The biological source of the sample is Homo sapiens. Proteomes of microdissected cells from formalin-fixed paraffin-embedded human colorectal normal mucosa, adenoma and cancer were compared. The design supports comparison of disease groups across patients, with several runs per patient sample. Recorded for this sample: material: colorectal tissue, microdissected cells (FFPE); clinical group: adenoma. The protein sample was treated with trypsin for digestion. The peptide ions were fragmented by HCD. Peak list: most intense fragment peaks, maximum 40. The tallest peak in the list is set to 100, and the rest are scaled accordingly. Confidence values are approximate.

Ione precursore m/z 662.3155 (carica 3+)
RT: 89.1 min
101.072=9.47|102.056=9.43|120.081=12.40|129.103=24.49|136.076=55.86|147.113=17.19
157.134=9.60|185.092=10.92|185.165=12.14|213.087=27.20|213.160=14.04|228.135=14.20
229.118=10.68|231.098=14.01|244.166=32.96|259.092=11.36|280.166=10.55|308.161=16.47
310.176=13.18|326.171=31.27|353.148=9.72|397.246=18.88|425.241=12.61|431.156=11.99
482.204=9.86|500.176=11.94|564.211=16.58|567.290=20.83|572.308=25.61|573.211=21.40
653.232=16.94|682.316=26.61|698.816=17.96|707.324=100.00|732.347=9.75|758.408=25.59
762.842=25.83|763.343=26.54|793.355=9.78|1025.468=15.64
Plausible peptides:
1. ETLVEPGSFSQQN(deam)GEHPK | 90%
Elemental formula: C85H129N23O32
Bonds covered: 7 of 17
Source protein: Semaphorin-4D (SEMA4D, Q92854)
Residues: 791-808
Organism: Homo sapiens
Order taken from the database: E1-T2, L3-E5, P6-F9, S10-Q12, G14-H16
Peak labels: {"101.072": "Q immonium", "102.056": "a1+", "120.081": "F immonium", "129.103": "y1-H2O+", "147.113": "y1+", "185.165": "LV-CO internal", "213.087": "b2-H2O+", "213.160": "LV internal", "229.118": "VE internal", "231.098": "b2+", "244.166": "y2+", "326.171": "b3-H2O+", "425.241": "b4-H2O+", "567.290": "y5+", "682.316": "y6+", "698.816": "y13-NH3++", "707.324": "y13++", "762.842": "y14-H2O++", "763.343": "y14-H2O++ 13C", "793.355": "y7-NH3+", "1025.468": "y9+"}